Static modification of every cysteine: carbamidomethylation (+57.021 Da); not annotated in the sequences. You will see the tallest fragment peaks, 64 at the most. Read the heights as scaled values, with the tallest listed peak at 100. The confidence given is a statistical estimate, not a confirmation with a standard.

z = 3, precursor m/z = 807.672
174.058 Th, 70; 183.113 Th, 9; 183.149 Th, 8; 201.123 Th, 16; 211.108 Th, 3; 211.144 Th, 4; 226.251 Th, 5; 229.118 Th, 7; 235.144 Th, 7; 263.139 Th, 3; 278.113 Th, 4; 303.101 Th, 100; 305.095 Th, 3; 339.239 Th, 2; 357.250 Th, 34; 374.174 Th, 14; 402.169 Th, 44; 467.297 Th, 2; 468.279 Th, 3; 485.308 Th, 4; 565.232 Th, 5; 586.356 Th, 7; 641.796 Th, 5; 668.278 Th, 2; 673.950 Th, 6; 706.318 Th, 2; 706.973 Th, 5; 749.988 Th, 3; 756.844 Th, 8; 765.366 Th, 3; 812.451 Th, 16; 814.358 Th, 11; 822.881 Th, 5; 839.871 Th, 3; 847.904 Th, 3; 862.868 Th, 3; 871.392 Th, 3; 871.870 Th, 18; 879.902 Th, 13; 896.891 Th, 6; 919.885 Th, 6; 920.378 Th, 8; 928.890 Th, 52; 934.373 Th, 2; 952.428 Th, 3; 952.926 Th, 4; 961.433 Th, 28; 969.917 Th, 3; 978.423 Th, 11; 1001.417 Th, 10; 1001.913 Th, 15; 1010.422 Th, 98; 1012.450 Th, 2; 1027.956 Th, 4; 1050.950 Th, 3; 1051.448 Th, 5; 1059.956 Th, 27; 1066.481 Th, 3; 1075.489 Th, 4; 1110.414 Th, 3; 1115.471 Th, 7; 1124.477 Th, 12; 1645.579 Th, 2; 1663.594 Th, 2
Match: [Acetyl]-MEVYNDDTEM[Oxidation]RS[Phospho]PETQPIK
Confidence: 99%
Alternatives: nothing close
Molecular formula: C97H154N25O41PS2; Calculated monoisotopic mass: 2419.9913 Da; Explained intensity: 94%; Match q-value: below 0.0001
Identified fragments:
ion	m/z
y3	357.250
y4	485.308
y5	586.356
y7	812.451
y10²⁺	641.796
y11²⁺	706.318
y12²⁺	756.844
y13²⁺	814.358
y14²⁺	871.870
y15²⁺	928.890
y16²⁺	1010.422
y16³⁺	673.950
y17²⁺	1059.956
y17³⁺	706.973
y18²⁺	1124.477
y18³⁺	749.988
b1	174.058
b2	303.101
b3	402.169
b4	565.232
y3-H2O	339.239
y4-H2O	467.297
y4-NH3	468.279
y8-H2O	961.433
y13-H3PO4²⁺	765.366
y14-H3PO4²⁺	822.881
y14-CH4SO²⁺	839.871
y14-H2O²⁺	862.868
y15-H3PO4²⁺	879.902
y15-CH4SO²⁺	896.891
y15-H2O²⁺	919.885
y15-NH3²⁺	920.378
y16-CH4SO²⁺	978.423
y16-H2O²⁺	1001.417
y16-NH3²⁺	1001.913
y17-CH4SO²⁺	1027.956
y17-H2O²⁺	1050.950
y17-NH3²⁺	1051.448
y18-H3PO4²⁺	1075.489
y18-H2O²⁺	1115.471
a3	374.174
internal-PI-CO	183.149
internal-EV-CO	201.123
internal-EV-H2O	211.108
internal-PI	211.144
internal-EV	229.118
internal-VY-CO	235.144
internal-VY	263.139
internal-YN	278.113

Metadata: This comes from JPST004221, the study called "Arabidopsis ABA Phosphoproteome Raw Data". The analysed material came from Arabidopsis thaliana. Sample details: strain: Col-0; genotype: wild type; material: root; treatment: abscisic acid (ABA); dose: 50 µM; time: 0 min; extract: phosphopeptide enrichment (HAMMOC). The protease used was trypsin. Instrument: Q Exactive, HCD.